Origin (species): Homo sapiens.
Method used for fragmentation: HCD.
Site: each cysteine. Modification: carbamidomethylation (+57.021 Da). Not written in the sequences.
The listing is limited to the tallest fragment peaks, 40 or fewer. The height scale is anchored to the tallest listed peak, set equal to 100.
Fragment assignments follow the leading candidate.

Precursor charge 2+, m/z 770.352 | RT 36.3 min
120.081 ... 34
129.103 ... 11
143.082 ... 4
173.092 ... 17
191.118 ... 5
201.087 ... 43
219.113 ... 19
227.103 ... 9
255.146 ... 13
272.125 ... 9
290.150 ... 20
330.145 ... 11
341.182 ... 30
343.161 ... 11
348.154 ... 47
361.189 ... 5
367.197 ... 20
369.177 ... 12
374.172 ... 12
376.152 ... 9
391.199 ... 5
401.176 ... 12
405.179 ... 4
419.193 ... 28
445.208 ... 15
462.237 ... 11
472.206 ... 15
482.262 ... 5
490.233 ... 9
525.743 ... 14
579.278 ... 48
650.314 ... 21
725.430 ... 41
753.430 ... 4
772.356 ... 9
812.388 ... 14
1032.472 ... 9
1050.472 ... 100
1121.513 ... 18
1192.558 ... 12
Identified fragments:
  1050.472 y10+
  579.278 y5+
  348.154 b3+
  201.087 b2+
  120.081 Imm-F
  341.182 int(PDK)
  419.193 b4+
  650.314 y6+
  290.150 int(FAA)
  367.197 y3+
  219.113 int(FA)
  1121.513 y11+
  173.092 a2+
  472.206 int(PSTDA)
  525.743 y10++
  374.172 y7-H2O++
  1192.558 y12+
  401.176 b4-H2O+
  330.145 b3-H2O+
  462.237 a5+
  490.233 b5+
  1032.472 y10-H2O+
  391.199 a4+
  191.118 int(FA-CO)
  143.082 int(AA)
Match: AEFAAPSTDAPDKGY
Estimated confidence: very strong, 99%
Alternatives: none close
Modifications: none; Molecular formula: C68H98N16O25; Theoretical neutral mass: 1538.6889 Da; Protein: Exosome complex component RRP43 (EXOSC8, Q96B26); Position in protein: 64-78; Species: Homo sapiens; Neutral mass: 1538.689 Da